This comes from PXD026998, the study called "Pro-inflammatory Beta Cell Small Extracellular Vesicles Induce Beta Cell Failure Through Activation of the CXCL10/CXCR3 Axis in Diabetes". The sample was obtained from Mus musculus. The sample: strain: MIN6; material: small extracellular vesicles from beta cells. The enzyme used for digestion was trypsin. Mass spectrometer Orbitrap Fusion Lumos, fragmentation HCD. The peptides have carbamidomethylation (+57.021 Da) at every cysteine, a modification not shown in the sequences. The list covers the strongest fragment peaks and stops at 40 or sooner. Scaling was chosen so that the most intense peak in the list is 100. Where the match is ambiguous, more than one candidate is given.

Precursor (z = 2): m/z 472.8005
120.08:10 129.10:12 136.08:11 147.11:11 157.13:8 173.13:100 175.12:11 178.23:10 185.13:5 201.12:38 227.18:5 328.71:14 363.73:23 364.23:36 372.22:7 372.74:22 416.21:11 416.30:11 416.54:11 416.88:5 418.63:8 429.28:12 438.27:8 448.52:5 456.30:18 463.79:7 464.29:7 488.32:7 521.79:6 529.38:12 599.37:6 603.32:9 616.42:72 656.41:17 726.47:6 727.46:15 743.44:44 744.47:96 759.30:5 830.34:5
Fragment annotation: a2 at 173.13, y6 at 744.47, y5 at 616.42, b2 at 201.12, y6-NH3²⁺ at 364.23, y6-H2O²⁺ at 363.73, y6²⁺ at 372.74, y6-NH3 at 727.46, y7²⁺ at 429.28, y1-H2O at 129.10, y4 at 529.38, y1 at 147.11, b4 at 416.21, y3 at 416.30, precursor-NH3²⁺ at 464.29, precursor-H2O²⁺ at 463.79, y6-H2O at 726.47, internal-IL at 227.18
Potential peptides:
- SLQSILRK (0.99)
Mods: none
Calculated monoisotopic mass: 943.5815 Da
Explained intensity: 68%
Cleavages seen: 6 of 7
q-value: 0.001
Organism: Mus musculus
Measured neutral mass: 943.586 Da
Order not shown by the fragments: L6-R7